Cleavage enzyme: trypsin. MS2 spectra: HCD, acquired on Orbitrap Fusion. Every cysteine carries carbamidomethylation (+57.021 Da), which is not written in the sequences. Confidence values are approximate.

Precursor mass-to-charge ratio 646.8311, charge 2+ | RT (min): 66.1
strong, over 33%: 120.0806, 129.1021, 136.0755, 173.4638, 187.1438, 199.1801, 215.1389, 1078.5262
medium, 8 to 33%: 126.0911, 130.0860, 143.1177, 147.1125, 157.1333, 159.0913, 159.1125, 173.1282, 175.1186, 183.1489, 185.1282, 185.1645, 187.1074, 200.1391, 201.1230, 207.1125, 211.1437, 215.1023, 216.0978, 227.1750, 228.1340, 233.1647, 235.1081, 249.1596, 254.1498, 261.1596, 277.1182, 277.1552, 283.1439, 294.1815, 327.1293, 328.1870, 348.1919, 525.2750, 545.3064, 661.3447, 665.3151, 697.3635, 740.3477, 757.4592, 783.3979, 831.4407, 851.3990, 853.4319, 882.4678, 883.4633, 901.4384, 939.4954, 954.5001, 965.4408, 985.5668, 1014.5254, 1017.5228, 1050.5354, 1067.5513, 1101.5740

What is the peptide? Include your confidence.
TILNWLEEM[Oxidation]K [0.99]

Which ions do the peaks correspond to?
- y1-H2O, 129.1021
- y1-NH3, 130.0860
- y1, 147.1125
- imm W, 159.0913
- a2, 187.1438
- b2, 215.1389
- y2-NH3, 277.1182
- y5, 665.3151
- y6, 851.3990
- y7-CH4SO, 901.4384
- y7, 965.4408
- y8-CH4SO, 1014.5254
- y8, 1078.5262

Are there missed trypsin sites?
Missed sites: 0.

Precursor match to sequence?
With a calculated m/z of 646.8314, the error comes to -0.4 ppm.

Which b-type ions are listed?
b2.

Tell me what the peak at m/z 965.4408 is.
The signal at m/z 965.4408 corresponds to y7, namely the last 7 residues (NWLEEMK), charge 1+.